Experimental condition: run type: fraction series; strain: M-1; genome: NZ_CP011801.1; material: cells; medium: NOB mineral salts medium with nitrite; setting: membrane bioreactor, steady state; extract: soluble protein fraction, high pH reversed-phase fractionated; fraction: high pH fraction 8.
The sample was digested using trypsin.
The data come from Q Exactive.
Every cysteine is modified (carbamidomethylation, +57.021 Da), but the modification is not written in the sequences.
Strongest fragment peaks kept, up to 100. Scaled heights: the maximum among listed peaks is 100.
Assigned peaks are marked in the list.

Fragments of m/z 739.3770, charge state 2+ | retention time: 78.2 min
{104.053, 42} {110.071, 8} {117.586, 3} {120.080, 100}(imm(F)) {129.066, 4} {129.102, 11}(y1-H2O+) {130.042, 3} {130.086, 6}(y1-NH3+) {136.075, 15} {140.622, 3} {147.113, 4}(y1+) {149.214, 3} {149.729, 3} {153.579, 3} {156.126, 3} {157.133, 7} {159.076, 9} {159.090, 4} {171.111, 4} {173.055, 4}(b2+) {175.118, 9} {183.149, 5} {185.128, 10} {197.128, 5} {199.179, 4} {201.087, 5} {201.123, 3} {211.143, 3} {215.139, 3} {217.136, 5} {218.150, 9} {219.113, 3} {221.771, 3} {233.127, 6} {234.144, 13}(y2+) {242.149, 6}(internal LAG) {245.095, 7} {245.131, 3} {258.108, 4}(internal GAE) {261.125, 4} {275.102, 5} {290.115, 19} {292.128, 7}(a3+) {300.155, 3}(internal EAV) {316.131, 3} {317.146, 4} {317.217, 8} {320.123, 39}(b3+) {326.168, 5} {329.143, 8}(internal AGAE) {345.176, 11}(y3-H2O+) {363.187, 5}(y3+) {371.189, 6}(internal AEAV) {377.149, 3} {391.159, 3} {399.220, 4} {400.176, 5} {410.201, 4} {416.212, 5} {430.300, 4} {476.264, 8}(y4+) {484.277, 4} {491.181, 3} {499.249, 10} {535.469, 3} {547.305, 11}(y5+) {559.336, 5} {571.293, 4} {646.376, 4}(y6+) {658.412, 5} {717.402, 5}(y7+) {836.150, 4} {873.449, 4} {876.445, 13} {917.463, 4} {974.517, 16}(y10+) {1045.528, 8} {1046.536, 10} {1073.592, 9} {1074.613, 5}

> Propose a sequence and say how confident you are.
DGFLAGAEAVAIESK (firm, 99%)
Likely interfering peptide: TGMLSSAAVVELVAK [z=2] - b2+ 159.076; y2+ 218.150; b3+ 290.115; y3+ 317.217; y4+ 430.300; y6+ 658.412